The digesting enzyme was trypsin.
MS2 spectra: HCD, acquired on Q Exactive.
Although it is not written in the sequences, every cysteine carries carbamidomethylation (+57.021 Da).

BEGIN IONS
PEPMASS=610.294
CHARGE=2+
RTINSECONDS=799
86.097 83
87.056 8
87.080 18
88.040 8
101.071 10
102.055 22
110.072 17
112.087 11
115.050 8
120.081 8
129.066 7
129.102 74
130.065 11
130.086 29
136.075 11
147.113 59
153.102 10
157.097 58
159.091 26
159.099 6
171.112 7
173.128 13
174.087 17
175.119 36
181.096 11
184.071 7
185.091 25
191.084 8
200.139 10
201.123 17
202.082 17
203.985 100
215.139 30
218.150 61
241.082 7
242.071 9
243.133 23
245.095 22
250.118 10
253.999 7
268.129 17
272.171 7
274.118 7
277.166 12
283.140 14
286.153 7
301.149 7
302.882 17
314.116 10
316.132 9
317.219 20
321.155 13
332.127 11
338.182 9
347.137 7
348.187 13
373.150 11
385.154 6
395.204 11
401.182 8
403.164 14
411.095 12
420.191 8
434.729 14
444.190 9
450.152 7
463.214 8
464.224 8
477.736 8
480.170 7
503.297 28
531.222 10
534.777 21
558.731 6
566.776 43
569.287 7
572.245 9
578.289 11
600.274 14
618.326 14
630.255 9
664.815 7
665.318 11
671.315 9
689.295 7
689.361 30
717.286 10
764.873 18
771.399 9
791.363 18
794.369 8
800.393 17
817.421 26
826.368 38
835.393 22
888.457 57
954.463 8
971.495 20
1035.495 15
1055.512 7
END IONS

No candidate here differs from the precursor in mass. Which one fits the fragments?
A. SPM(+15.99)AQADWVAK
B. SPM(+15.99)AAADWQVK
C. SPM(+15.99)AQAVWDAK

Chosen: A (SPM(+15.99)AQADWVAK). Count the b and y ions that match: 15 for A, 9 for B and 12 for C.

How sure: 0.99
Peaks accounted for:
y1: 147.113
y2: 218.150
y3: 317.219
y4: 503.297
y5: 618.326
y6: 689.361
y7: 817.421
y8: 888.457
y9: 1035.495
y10(2+): 566.776
b2: 185.091
b3: 332.127
b4: 403.164
b5: 531.222
b7: 717.286
y1-H2O: 129.102
y1-NH3: 130.086
y2-H2O: 200.139
y2-NH3: 201.123
y5-NH3(2+): 301.149
y7-NH3: 800.393
y9-CH4SO: 971.495
y10-CH4SO(2+): 534.777
b3-CH4SO: 268.129
b3-H2O: 314.116
b4-H2O: 385.154
a2: 157.097
a7: 689.295
precursor-CH4SO(2+): 578.289
internal PM(+15.99)A: 316.132
internal M(+15.99)AQ: 347.137
internal ADW: 373.150
internal DWV: 401.182
internal PM(+15.99)AQ: 444.190
internal PM(+15.99)AQAD: 630.255
D immonium: 88.040
Q immonium: 101.071
W immonium: 159.091